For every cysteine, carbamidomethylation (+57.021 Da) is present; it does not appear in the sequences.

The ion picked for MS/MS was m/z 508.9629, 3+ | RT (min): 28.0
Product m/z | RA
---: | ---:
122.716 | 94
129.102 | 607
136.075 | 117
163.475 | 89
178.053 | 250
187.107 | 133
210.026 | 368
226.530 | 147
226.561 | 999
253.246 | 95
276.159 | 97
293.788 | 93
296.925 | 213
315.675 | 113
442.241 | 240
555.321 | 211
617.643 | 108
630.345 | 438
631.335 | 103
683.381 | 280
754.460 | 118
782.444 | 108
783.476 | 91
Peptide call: RGEVIQVLPKEEK
Conf.: high, 99%
Alternatives: none
Chemical formula: C67H117N19O21
Theoretical neutral mass: 1523.8671 Da
Mass error: -0.2 ppm
Observed mass: 1523.867 Da
Assignments: 129.102: y1-H2O, 276.159: y2, 315.675: y5 2+, 442.241: b4, 555.321: b5, 630.345: y5, 683.381: b6, 782.444: b7

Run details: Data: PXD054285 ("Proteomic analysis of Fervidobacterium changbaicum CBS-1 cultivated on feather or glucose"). The analysed material came from Fervidobacterium changbaicum. Cleavage enzyme: trypsin. The mass spectrometer was Orbitrap Exploris 480.